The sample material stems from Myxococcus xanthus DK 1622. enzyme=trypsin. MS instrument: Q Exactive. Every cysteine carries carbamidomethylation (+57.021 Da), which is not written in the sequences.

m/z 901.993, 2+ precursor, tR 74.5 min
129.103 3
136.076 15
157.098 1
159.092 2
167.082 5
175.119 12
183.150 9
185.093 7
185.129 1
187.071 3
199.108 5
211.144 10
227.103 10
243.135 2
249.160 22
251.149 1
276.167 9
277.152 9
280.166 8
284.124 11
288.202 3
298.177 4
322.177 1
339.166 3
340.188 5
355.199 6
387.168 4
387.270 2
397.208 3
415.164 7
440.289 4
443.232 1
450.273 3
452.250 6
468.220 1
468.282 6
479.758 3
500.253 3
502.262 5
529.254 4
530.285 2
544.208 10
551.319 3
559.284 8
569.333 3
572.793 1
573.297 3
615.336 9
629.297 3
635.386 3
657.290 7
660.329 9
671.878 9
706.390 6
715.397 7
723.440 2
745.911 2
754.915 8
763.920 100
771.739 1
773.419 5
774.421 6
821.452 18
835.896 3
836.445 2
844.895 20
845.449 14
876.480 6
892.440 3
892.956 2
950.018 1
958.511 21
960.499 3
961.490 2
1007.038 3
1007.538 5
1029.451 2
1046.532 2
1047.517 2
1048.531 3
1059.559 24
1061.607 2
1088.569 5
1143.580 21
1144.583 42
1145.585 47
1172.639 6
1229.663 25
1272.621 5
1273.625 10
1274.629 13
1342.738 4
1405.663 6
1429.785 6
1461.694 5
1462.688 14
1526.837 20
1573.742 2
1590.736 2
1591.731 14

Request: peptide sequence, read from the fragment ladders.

The precursor has m/z 901.993 and charge 2+, which gives a neutral mass of 1801.971 Da.

Beginning at water plus a proton (19.018), read the y ions from the C-terminus:
y1 175.119: +156.101 = R
y2 288.202: +113.083 = L/I
y3 387.270: +99.068 = V
y5 635.386: +248.116 = a gap that could be F + T
y? 821.452: +186.066 = a gap that could be W, or A + D, or E + G
y? 958.511: +137.059 = H
y? 1059.559: +101.048 = T
y? 1172.639: +113.080 = L/I
y? 1229.663: +57.024 = G
y? 1342.738: +113.075 = L/I
y? 1429.785: +87.047 = S
y? 1526.837: +97.052 = P
Subtracting the last y ion from MH+: 276.14 = a gap that could be L/I + Y

Together the steps give (276.14 Da)PSLGLTH(186.066 Da)(248.116 Da)VLR, with each open stretch written as its mass. L stands for leucine or isoleucine, which have the same mass.

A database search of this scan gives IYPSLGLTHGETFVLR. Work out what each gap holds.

IY weighs 276.147, for the gap of 276.14.
GE weighs 186.064, for the gap of 186.066.
TF weighs 248.116, for the gap of 248.116.
Whole peptide: calculated 1801.973 Da, measured 1801.971.

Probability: 0.99
Ions assigned:
m/z 763.920: y14^2
m/z 1229.663: y11
m/z 1059.559: y9
m/z 249.160: a2
m/z 958.511: y8
m/z 1526.837: y14
m/z 821.452: y7
m/z 136.076: Imm-Y
m/z 845.449: y15^2
m/z 175.119: y1
m/z 671.878: y12^2
m/z 615.336: y11^2
m/z 277.152: b2
m/z 280.166: int PSL-H2O
m/z 754.915: y14-H2O^2
m/z 185.093: int PS
m/z 715.397: y13^2
m/z 355.199: int PSLG
m/z 1429.785: y13
m/z 1172.639: y10
m/z 468.282: int PSLGL
m/z 706.390: y13-H2O^2
m/z 167.082: int PS-H2O
m/z 1342.738: y12
m/z 298.177: int PSL
m/z 288.202: y2
m/z 635.386: y5
m/z 479.758: y8^2
m/z 569.333: int PSLGLT
m/z 187.071: int GE
m/z 387.270: y3
m/z 836.445: y15-H2O^2
m/z 530.285: y9^2
m/z 157.098: int PS-CO
m/z 443.232: b4-H2O
Another precursor seems to contribute: LPEGMEPSWLTGPETR/2 at m/z 900.43, with b2 211.144, y2 276.167, b3 340.188, b4 397.208, y4 502.262, y5 559.284, b6 657.290, y6 660.329, y7 773.419, y9 1046.532, y10 1143.580, y11 1272.621